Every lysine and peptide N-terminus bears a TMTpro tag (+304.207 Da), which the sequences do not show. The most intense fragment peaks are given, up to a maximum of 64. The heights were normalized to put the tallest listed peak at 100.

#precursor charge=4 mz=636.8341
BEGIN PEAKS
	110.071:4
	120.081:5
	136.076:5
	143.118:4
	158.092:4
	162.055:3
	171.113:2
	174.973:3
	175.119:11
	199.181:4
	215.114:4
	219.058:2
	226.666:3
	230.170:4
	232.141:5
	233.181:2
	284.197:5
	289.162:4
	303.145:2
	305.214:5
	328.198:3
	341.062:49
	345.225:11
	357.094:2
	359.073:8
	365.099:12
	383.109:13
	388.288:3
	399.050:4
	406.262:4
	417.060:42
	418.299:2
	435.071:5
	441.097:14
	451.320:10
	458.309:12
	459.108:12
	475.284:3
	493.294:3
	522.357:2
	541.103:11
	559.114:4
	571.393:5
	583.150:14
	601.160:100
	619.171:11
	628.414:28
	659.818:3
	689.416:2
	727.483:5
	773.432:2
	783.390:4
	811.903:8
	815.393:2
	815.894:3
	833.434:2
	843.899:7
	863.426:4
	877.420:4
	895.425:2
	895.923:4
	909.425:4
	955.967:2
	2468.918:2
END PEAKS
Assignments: y1 +R (175.119), y2 +G (232.141), y3 +I (345.225), y4 +I (458.309), y5 +L (571.393), y6 +G (628.414), y7 +V (727.483), y14^2 (773.432), b1 +T (406.262), b2 +S (493.294), b8^2 (659.818), b11^2 +VPD (815.393), b12^2 +G (843.899), b13^2 +M (909.425), y1-NH3 (158.092), y2-NH3 (215.114), y3-NH3 (328.198), b2-H2O (475.284), int(GLI) (284.197), immonium Y (136.076), whole tag (305.214), b11^2 M+1 (815.894)
Ranking: {"TSM(ox)TEEYRVPDGMVGLIIGR": "99%"}
Modifications: oxidation on M3; Chemical formula: C103[13C]7H183N27[15N]2O35S2; Monoisotopic mass: 2543.3048 Da; Backbone bonds with an ion: 13 of 19; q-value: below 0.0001; Source protein: Far upstream element-binding protein 2 (KHSRP, Q92945); Organism: Homo sapiens; Precursor neutral mass: 2543.307 Da

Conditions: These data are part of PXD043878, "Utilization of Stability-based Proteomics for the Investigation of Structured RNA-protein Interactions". Species: Homo sapiens. Conditions of this sample: strain: LNCaP; material: nuclear lysate. For digestion, trypsin was used. The measurements used Orbitrap Exploris 480 as the mass spectrometer and HCD for fragmentation.